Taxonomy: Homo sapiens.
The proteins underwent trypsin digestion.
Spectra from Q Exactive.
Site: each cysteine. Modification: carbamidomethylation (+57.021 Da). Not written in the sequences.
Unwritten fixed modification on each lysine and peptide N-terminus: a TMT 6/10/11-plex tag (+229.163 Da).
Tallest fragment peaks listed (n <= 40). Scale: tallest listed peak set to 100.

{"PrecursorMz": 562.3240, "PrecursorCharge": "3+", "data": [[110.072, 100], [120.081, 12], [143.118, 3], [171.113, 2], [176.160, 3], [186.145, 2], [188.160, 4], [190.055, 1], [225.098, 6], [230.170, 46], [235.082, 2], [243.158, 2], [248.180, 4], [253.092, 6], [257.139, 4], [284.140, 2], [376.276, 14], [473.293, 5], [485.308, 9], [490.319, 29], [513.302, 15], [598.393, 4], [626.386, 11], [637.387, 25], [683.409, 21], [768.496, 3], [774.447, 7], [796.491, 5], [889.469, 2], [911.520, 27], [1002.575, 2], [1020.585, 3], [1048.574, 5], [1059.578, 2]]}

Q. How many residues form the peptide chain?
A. It contains 10 residues.

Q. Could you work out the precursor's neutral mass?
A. By the relation M = (m/z − 1.00728) × 3, M is 1683.950 Da.

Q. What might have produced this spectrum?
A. PWLGLDHFNK
Confidence: 99%

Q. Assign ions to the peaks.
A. immonium H 110.07; immonium F 120.08; internal LG-CO 143.12; internal LG 171.11; internal DH-CO 225.10; whole tag 230.17; internal DH 253.09; y(1) 376.28; y(2)-NH3 473.29; a(2) 485.31; y(2) 490.32; b(2) 513.30; a(3) 598.39; b(3) 626.39; y(3) 637.39; b(4) 683.41; a(5) 768.50; y(4) 774.45; b(5) 796.49; y(5) 889.47; b(6) 911.52; a(7) 1020.59; b(7) 1048.57; y(7) 1059.58